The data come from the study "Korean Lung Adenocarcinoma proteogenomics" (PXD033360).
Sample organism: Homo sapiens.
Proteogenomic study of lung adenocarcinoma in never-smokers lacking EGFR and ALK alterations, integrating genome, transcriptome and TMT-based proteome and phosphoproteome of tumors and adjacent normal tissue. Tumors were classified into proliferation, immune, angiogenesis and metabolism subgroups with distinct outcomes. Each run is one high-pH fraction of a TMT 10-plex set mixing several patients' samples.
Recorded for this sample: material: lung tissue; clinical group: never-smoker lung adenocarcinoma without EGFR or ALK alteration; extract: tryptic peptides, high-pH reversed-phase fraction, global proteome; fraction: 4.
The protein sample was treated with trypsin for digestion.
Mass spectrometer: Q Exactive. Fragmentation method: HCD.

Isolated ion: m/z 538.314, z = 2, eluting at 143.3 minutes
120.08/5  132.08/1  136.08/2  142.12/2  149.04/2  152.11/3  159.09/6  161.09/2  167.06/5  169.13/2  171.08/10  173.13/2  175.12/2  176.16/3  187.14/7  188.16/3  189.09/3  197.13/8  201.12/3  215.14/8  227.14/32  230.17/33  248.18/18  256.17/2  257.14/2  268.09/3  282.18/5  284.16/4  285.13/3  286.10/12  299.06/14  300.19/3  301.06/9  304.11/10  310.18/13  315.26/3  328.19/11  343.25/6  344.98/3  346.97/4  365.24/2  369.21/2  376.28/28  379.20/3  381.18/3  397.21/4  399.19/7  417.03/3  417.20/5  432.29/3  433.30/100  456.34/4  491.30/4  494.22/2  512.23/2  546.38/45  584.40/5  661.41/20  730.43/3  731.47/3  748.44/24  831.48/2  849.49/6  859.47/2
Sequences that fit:
1. [+42.0106]-ALTSDLGK[+229.1629]	0.99
Mods: acetylation on the N-terminus and a TMT 6/10/11-plex tag on K8; Elemental formula: C44[13C]4H83N10[15N]O16; Monoisotopic mass: 1074.6124 Da; Matched intensity: 71%; Bond coverage: 6 of 7; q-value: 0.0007; Protein: Sulfotransferase 1C2 (SULT1C2, O00338); Residues: 2-9; Protein's organism: Homo sapiens; Precursor neutral mass: 1074.613 Da; Order taken from the database: A1-L2
Labelled peaks:
  161.09 internal-TS-CO
  171.08 internal-TS-H2O
  187.14 internal-LT-CO
  189.09 internal-TS
  197.13 internal-LT-H2O
  215.14 internal-LT
  227.14 b2
  230.17 intact tag
  286.10 internal-TSD-H2O
  300.19 a3
  304.11 internal-TSD
  310.18 b3-H2O
  328.19 b3
  376.28 y1
  397.21 b4-H2O
  417.20 internal-LTSD
  433.30 y2
  512.23 b5-H2O
  546.38 y3
  661.41 y4
  730.43 y5-H2O
  748.44 y5
  831.48 y6-H2O
  849.49 y6